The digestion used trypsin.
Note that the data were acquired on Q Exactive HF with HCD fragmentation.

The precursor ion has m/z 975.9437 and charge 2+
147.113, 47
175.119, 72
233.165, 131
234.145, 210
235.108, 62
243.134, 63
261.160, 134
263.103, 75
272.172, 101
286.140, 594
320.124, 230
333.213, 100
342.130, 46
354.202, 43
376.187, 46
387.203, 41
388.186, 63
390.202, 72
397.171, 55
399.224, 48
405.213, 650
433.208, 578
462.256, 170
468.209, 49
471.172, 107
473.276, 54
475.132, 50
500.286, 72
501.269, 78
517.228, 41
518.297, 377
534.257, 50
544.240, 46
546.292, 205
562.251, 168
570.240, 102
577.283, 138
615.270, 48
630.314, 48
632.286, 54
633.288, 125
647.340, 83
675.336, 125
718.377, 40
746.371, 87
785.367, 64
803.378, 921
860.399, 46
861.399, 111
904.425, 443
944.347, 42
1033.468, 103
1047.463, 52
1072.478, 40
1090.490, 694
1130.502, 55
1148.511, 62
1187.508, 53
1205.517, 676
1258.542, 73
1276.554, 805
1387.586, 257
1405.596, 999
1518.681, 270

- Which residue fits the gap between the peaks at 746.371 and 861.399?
  The spacing comes out at 115.028. That corresponds to aspartate (D), residue mass 115.027.

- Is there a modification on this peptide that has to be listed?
  Negative.

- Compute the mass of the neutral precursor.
  1949.873 Da, from (m/z − 1.00728) × 2.

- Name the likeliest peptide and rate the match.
  LGDFIEADGETPEDEVSK
How sure: 99%

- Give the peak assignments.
  1405.596 y13
803.378 y7
1276.554 y12
1090.490 y10
1205.517 y11
405.213 a4
286.140 b3
433.208 b4
904.425 y8
518.297 a5
1518.681 y14
1387.586 y13-H2O
320.124 internal-GDF
234.145 y2
546.292 b5
462.256 y4
577.283 y5
261.160 internal-FI
233.165 internal-FI-CO
675.336 b6
861.399 b8
471.172 internal-PEDE
1033.468 y9
570.240 internal-PEDEV
333.213 y3
746.371 b7
647.340 a6
263.103 internal-DF
1258.542 y12-H2O
390.202 internal-FIE
785.367 y7-H2O
243.134 internal-IE
235.108 internal-DF-CO
1148.511 b11
1130.502 b11-H2O
1187.508 y11-H2O
1047.463 b10
147.113 y1
376.187 internal-DFI
342.130 internal-PED
718.377 a7
1072.478 y10-H2O